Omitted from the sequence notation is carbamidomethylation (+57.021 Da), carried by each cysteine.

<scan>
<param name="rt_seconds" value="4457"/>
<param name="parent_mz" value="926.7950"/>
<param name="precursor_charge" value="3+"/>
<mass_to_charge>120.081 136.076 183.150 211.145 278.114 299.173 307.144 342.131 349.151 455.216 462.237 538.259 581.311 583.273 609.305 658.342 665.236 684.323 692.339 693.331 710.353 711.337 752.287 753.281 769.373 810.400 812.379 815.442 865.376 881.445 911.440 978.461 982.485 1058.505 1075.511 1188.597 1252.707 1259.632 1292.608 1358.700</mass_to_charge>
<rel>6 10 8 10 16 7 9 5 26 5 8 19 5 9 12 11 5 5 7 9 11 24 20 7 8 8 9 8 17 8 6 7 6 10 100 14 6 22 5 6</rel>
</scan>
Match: YNALFTPDELQQVALPLLSNEDCK, 99%
Modifications: only the fixed ones | Elemental formula: C123H192N30O41S | Matched intensity: 80% | Backbone bonds with an ion: 14 of 23 | Residues the ladder does not order: Y1-N2, P7-Q11, S19-D22, C23-K24
Assignments: 307.144: y2, 752.287: y6, 865.376: y7, 978.461: y8, 1075.511: y9, 538.259: y9²⁺, 1188.597: y10, 1259.632: y11, 1358.700: y12, 278.114: b2, 349.151: b3, 462.237: b4, 609.305: b5, 710.353: b6, 1292.608: b11, 692.339: b6-H2O, 693.331: b6-NH3, 581.311: a5, 183.150: int LP-CO, 211.145: int LP, 299.173: int NAL, 342.131: int PDE, 455.216: int PDEL, 583.273: int PDELQ, 711.337: int PDELQQ, 120.081: immonium F, 136.076: immonium Y

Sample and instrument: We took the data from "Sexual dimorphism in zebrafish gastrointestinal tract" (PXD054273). This one is from Danio rerio. Sample details: material: gastrointestinal tract. Digestion of the proteins employed trypsin. MS2 spectra: HCD, acquired on Q Exactive HF.